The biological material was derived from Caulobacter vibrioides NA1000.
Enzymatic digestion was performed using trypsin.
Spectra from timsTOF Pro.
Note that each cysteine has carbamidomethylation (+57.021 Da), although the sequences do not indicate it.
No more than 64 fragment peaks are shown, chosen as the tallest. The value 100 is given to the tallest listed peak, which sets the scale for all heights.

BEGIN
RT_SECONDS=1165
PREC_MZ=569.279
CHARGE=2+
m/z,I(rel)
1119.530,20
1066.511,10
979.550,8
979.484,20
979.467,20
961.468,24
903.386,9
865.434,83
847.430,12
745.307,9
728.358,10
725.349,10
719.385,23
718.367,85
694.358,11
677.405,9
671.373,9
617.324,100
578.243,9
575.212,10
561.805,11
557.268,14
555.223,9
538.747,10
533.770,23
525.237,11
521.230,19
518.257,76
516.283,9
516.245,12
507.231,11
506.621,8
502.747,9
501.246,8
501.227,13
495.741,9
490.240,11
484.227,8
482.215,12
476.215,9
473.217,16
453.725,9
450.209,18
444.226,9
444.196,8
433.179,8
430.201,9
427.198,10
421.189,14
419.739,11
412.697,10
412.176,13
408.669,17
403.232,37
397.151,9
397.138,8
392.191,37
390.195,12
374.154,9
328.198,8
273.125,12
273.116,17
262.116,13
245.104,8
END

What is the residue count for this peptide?
The peptide is 11 residues long.

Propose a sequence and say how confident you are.
ASNFTVDGQAK
Estimated confidence: 99%

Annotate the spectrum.
262.12 = internal NF; 273.12 = b3; 328.20 = y3-18; 403.23 = y4; 490.24 = y9^2+; 501.23 = y5-17; 518.26 = y5; 521.23 = b5; 533.77 = y10^2+; 617.32 = y6; 718.37 = y7; 847.43 = y8-18; 865.43 = y8; 903.39 = b9-17; 961.47 = y9-18; 979.48 = y9; 1066.51 = y10